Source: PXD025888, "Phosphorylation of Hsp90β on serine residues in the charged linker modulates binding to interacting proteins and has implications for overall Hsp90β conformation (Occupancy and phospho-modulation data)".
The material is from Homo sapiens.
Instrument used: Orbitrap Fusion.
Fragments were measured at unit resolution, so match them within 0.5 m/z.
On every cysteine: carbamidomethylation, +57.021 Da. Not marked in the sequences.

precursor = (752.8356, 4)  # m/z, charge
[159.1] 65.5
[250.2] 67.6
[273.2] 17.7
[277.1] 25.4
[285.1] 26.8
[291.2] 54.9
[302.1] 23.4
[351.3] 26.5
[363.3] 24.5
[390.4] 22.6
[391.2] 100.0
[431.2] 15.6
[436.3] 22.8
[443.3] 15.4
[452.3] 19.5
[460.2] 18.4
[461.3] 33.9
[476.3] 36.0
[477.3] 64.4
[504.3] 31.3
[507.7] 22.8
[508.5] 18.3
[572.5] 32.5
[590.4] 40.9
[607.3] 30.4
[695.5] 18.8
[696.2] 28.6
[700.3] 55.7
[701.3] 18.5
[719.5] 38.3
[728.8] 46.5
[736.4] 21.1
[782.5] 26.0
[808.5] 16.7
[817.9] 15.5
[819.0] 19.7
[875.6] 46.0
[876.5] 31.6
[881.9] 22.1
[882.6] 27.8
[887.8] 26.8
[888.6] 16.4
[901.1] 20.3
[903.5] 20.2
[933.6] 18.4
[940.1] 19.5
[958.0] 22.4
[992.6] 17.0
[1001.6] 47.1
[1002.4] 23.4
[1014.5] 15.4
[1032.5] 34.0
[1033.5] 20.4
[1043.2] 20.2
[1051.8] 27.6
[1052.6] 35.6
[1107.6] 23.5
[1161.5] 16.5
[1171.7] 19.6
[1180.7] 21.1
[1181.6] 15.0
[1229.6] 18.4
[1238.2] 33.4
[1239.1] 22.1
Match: IK[Label:13C(6)15N(2)]WDEQTSNTK[Label:13C(6)15N(2)]GDDDEES[Phospho]DEEAVK[Label:13C(6)15N(2)]K[Label:13C(6)15N(2)] (confident, 99%)
Modifications: a heavy SILAC label on K2, a heavy SILAC label on K11, phosphorylation on S18, a heavy SILAC label on K24 and a heavy SILAC label on K25
Calculated mass: 3007.3125 Da
Error: +0.3 ppm
Intensity explained: 44%
Backbone bonds with an ion: 12 of 24
Taxon: Homo sapiens
Measured neutral mass: 3007.313 Da
Order taken from the database: I1-K2, E5-Q6, T7-D14, E17-D19
Peaks accounted for: 159.1 = imm(W), 250.2 = b2+, 273.2 = y2-H2O+, 291.2 = y2+, 390.4 = y3+, 436.3 = b3+, 443.3 = y4-H2O+, 452.3 = y8-H3PO4++, 461.3 = y4+, 590.4 = y5+, 719.5 = y6+, 728.8 = prec-H3PO4++++, 736.4 = y12-H2O++, 782.5 = y14-H3PO4++, 808.5 = b6+, 817.9 = b14++, 875.6 = b15++, 903.5 = y8-H3PO4+, 940.1 = b16++, 958.0 = y17-H3PO4++, 1001.6 = y8+ or y18-H3PO4++, 1032.5 = y9-H3PO4+, 1033.5 = y9-H3PO4+ isotope, 1180.7 = y21-H3PO4++, 1229.6 = y21++, 1238.2 = y22-H3PO4++